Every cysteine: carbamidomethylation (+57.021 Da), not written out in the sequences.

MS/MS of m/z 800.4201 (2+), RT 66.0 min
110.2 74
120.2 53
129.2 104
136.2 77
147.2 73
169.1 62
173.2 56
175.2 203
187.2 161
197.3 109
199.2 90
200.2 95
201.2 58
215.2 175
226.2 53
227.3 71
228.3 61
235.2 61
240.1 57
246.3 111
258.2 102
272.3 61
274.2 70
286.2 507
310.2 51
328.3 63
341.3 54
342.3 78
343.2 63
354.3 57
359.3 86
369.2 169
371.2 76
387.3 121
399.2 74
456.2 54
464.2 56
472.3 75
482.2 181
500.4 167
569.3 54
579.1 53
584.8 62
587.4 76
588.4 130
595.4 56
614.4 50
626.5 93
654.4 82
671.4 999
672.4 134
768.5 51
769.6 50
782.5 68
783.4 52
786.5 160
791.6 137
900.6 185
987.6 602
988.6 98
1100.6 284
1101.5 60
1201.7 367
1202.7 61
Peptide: GDIITLSNDPTNLAR
Probability correct: 0.99
Modified residues: none
Molecular formula: C67H114N20O25
Monoisotopic mass: 1598.8264 Da
Precursor error: -0.5 ppm
Bond coverage: 11 of 14
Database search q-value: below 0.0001
Neutral mass: 1598.826 Da
Fragment matches:
* 671.4 = y6
* 987.6 = y9
* 286.2 = b3
* 1201.7 = y11
* 1100.6 = y10
* 175.2 = y1
* 900.6 = y8
* 482.2 = b5-H2O
* 500.4 = b5
* 786.5 = y7
* 791.6 = prec-H2O^2+
* 672.4 = y6 13C
* 246.3 = y2
* 258.2 = a3
* 988.6 = y9 13C
* 359.3 = y3
* 654.4 = y6-NH3
* 342.3 = y3-NH3
* 371.2 = a4
* 472.3 = a5
* 399.2 = b4
* 1202.7 = y11 13C
* 1101.5 = y10 13C
* 173.2 = b2
* 595.4 = b6-H2O
* 456.2 = y4-NH3
* 341.3 = y3-H2O
* 768.5 = y7-H2O

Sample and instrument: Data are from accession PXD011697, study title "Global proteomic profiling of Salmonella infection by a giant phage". Sample conditions: organism: Salmonella enterica serovar Typhimurium; material: cells; medium: M9CA medium with glucose. The proteins were cleaved with trypsin. Mass spectrometer used: Orbitrap Fusion Lumos. Low-resolution MS/MS; allow 0.5 m/z on fragment masses.